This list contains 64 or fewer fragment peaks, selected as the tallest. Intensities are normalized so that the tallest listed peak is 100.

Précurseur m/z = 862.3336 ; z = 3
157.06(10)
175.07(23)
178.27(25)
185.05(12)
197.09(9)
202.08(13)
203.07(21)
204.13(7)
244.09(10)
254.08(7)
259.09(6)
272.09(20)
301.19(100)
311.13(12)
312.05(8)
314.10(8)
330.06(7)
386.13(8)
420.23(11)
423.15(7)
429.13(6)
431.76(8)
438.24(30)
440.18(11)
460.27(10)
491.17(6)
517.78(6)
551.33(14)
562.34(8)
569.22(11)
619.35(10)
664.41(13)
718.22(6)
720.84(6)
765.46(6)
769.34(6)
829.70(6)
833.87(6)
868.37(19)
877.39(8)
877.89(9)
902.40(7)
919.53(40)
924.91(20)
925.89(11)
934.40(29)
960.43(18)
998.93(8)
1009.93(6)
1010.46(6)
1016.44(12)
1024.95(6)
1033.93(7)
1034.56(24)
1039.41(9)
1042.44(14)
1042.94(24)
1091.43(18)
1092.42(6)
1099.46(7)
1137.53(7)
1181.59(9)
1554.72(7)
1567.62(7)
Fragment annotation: [(204.13, "y2 +GK"), (301.19, "y3 +P"), (438.24, "y4 +H"), (551.33, "y5 +L"), (664.41, "y6 +L"), (765.46, "y7 +T"), (431.76, "y8^2+ +P"), (919.53, "y9 +G"), (460.27, "y9^2+"), (1034.56, "y10 +D"), (517.78, "y10^2+"), (1181.59, "y11 +M[Oxidation]"), (1091.43, "y19^2+"), (203.07, "b2 +DS"), (491.17, "b5 +SNS"), (420.23, "y4-18"), (769.34, "y14-17^2+"), (934.40, "y17-98^2+"), (998.93, "y18-98^2+"), (1039.41, "y18-17^2+"), (1042.44, "y19-98^2+"), (1099.46, "y20-98^2+"), (185.05, "b2-18"), (272.09, "b3-18"), (386.13, "b4-18"), (718.22, "b7-17"), (175.07, "a2"), (202.08, "internal SN"), (259.09, "internal EE"), (562.34, "internal PTLLH"), (1042.94, "y19-98^2+ isotope")]
Candidate: DSSNSEDS[Phospho]EDEEM[Oxidation]DGPTLLHPGK
Confidence: 99%
Elemental formula: C99H154N27O50PS
Calculated monoisotopic mass: 2583.9796 Da
Error: -0.3 ppm
Intensity explained: 62%
Bonds covered: 13 of 22
Precursor neutral mass: 2583.979 Da
Order taken from the database: D1-S2, S3-N4, E6-E12, G22-K23

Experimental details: The study covers Saccharomyces cerevisiae and Homo sapiens. Experimental condition: extract: phosphopeptides (Fe(III)-IMAC enrichment). Instrument for these spectra: Orbitrap Fusion Lumos.